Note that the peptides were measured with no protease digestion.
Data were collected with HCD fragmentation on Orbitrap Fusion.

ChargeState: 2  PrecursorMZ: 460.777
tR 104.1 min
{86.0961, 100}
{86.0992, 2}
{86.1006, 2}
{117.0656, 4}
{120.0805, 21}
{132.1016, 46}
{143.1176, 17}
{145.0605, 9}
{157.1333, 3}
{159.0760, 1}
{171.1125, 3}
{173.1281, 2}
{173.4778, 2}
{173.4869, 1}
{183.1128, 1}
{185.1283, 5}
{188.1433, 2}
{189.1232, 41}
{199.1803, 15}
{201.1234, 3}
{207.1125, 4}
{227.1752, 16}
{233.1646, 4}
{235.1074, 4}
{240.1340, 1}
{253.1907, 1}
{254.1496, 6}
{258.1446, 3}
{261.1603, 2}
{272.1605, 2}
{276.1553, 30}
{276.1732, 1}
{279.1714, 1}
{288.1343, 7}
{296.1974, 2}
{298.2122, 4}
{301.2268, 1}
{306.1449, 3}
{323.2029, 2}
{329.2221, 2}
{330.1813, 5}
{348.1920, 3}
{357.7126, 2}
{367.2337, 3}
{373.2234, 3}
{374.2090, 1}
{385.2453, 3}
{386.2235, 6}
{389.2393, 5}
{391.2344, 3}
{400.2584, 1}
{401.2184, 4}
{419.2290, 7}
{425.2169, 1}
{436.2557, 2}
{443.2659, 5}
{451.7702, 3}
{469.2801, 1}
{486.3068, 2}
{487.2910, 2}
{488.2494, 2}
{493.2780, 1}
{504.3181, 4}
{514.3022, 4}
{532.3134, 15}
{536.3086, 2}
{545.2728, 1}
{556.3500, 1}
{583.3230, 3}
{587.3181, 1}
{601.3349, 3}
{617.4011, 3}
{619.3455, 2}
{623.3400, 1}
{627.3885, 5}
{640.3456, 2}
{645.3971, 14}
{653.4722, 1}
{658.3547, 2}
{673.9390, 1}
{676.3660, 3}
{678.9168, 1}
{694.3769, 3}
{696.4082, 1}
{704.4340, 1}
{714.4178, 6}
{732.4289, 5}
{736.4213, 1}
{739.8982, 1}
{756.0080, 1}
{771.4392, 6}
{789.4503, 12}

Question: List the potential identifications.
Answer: ILASFISGL (very high)

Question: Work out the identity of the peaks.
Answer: [(132.1016, "y1"), (189.1232, "y2"), (276.1553, "y3"), (389.2393, "y4"), (536.3086, "y5"), (623.3400, "y6"), (694.3769, "y7"), (227.1752, "b2"), (298.2122, "b3"), (385.2453, "b4"), (532.3134, "b5"), (645.3971, "b6"), (732.4289, "b7"), (789.4503, "b8"), (171.1125, "y2-H2O"), (258.1446, "y3-H2O"), (676.3660, "y7-H2O"), (367.2337, "b4-H2O"), (514.3022, "b5-H2O"), (627.3885, "b6-H2O"), (714.4178, "b7-H2O"), (771.4392, "b8-H2O"), (199.1803, "a2"), (504.3181, "a5"), (617.4011, "a6"), (704.4340, "a7"), (451.7702, "prec-H2O^2+"), (117.0656, "internal SG-CO"), (145.0605, "internal SG"), (157.1333, "internal LA-CO"), (159.0760, "internal AS"), (173.1281, "internal IS-CO"), (183.1128, "internal IS-H2O"), (185.1283, "internal LA"), (201.1234, "internal IS"), (207.1125, "internal SF-CO"), (233.1646, "internal FI-CO"), (235.1074, "internal SF"), (254.1496, "internal LAS-H2O"), (261.1603, "internal FI"), (272.1605, "internal LAS"), (288.1343, "internal ASF-H2O"), (306.1449, "internal ASF"), (330.1813, "internal SFI-H2O"), (348.1920, "internal SFI"), (419.2290, "internal LASF"), (86.0961, "immonium L/I"), (120.0805, "immonium F")]

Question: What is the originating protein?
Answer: ATP-citrate synthase (ACLY, P53396), residues 180 to 188.

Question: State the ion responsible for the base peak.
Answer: m/z 86.0961 is identified as immonium L/I, representing the immonium ion of leucine or isoleucine.

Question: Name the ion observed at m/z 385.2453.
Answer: The peak at m/z 385.2453 comes from b4, that is, the first 4 residues (ILAS), charge 1+.

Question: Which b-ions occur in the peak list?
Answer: b2, b3, b4, b5, b6, b7 and b8.